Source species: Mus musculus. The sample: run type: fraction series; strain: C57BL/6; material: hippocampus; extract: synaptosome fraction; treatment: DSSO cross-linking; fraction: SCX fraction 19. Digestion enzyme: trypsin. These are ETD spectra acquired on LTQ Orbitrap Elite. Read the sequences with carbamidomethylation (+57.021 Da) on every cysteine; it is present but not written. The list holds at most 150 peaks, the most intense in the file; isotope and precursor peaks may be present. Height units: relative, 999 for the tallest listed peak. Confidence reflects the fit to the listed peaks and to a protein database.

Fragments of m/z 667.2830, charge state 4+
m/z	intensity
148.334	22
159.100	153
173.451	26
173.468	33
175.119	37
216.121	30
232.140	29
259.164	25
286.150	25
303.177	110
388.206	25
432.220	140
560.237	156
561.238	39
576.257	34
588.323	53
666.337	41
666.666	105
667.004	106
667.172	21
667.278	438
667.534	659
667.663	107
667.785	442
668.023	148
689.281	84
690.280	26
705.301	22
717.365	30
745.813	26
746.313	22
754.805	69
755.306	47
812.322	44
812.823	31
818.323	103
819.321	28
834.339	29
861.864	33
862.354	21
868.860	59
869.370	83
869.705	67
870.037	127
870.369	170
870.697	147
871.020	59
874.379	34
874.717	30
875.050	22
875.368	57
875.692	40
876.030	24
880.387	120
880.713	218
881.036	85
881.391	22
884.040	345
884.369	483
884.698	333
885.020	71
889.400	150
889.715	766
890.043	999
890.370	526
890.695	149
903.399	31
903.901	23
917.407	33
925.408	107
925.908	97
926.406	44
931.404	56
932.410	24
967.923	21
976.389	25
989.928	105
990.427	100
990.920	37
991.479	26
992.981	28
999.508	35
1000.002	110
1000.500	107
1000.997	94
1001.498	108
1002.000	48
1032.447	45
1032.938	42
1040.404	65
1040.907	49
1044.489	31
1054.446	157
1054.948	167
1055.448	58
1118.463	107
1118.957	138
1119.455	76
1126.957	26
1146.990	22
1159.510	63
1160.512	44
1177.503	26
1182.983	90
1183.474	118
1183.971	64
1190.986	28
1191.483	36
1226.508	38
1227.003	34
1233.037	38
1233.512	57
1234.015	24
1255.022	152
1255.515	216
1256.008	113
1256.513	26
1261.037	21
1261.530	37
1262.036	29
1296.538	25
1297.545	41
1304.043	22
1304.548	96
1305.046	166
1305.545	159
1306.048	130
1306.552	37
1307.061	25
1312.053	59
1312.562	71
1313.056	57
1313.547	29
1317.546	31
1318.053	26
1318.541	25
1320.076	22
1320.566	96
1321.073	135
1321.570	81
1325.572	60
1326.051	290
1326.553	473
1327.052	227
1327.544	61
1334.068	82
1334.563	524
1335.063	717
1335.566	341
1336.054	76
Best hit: EREREDESEDESDILEESPCGR (99%)
PTMs: only the fixed ones
Molecular formula: C103H164N32O49S
Monoisotopic mass: 2665.1046 Da
Matched intensity: 22%
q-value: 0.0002
Residues the ladder does not order: D6-E9, D10-S12, S18-C20
Assigned peaks: 159.100 is z(1), 175.119 is y(1), 216.121 is z(2), 232.140 is y(2), 303.177 is c(2), 432.220 is c(3), 560.237 is z(5), 561.238 is z(5) M+1, 576.257 is y(5), 588.323 is c(4), 689.281 is z(6), 690.280 is z(6) M+1, 705.301 is y(6), 717.365 is c(5), 745.813 is z(13)^2, 746.313 is z(13)^2 M+1, 754.805 is c(12)^2, 755.306 is c(12)^2 M+1, 812.322 is c(13)^2, 812.823 is c(13)^2 M+1, 818.323 is z(7), 819.321 is z(7) M+1, 834.339 is y(7), 868.860 is c(14)^2, 925.408 is c(15)^2, 925.908 is c(15)^2 M+1, 926.406 is c(15)^2 M+2, 931.404 is z(8), 932.410 is z(8)+H, 989.928 is c(16)^2, 990.427 is c(16)^2 M+1, 990.920 is c(16)^2 M+2, 1040.404 is z(18)^2, 1040.907 is z(18)^2 M+1, 1044.489 is z(9), 1054.446 is c(17)^2, 1054.948 is c(17)^2 M+1, 1055.448 is c(17)^2 M+2, 1118.463 is z(19)^2, 1118.957 is z(19)^2 M+1, 1119.455 is z(19)^2 M+2, 1159.510 is z(10), 1160.512 is z(10) M+1, 1177.503 is c(9), 1182.983 is z(20)^2, 1226.508 is c(20)^2, 1227.003 is c(20)^2 M+1, 1255.022 is c(21)^2, 1255.515 is c(21)^2 M+1, 1256.008 is c(21)^2 M+2, 1256.513 is c(21)^2 M+3, 1261.037 is z(21)^2, 1261.530 is z(21)^2 M+1, 1262.036 is z(21)^2 M+2